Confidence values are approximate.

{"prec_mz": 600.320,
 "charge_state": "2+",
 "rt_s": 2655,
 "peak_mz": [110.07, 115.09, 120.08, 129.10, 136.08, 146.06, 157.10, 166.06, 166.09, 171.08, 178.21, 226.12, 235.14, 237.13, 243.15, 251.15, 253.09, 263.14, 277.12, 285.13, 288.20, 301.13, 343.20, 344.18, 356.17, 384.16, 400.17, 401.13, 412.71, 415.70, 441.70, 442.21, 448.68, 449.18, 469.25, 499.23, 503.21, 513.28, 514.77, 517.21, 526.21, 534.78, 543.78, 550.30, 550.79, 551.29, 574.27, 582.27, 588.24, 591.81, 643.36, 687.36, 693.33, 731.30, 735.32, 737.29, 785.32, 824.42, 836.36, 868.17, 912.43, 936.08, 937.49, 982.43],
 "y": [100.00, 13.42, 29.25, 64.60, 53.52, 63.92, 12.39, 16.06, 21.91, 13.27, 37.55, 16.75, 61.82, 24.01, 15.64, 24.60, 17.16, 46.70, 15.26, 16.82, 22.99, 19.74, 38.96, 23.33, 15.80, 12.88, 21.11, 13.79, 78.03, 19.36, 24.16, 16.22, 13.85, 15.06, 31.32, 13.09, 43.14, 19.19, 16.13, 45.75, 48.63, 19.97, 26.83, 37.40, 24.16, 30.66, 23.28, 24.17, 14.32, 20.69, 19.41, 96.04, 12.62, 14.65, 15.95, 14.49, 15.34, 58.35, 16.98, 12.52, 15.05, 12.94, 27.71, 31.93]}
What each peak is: 288.20 y2, 550.30 y4, 687.36 y5, 344.18 y5^2, 824.42 y6, 412.71 y6^2, 937.49 y7, 469.25 y7^2, 550.79 y8^2, 263.14 b2, 513.28 b4, 912.43 b7, 534.78 b8^2, 235.14 a2, 591.81 p-NH3^2, 251.15 IH internal, 285.13 HF internal, 110.07 immonium H, 120.08 immonium F, 136.08 immonium Y, 551.29 y8^2 iso1
Possible identities:
#1 VYIHHFDRI (secure, 99%)
Modified residues: none | Molecular formula: C57H82N16O13 | Matched intensity: 46% | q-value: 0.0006 | Residues whose order the peaks leave open: F6-D7

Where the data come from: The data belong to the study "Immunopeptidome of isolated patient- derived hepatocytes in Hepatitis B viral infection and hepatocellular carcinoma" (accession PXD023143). The sample material stems from Homo sapiens. Recorded for this sample: extract: HLA-I bound peptides (immunoprecipitation). Measurement was carried out with no protease digestion. The mass spectrometer used was Orbitrap Fusion Lumos, with HCD as the fragmentation method.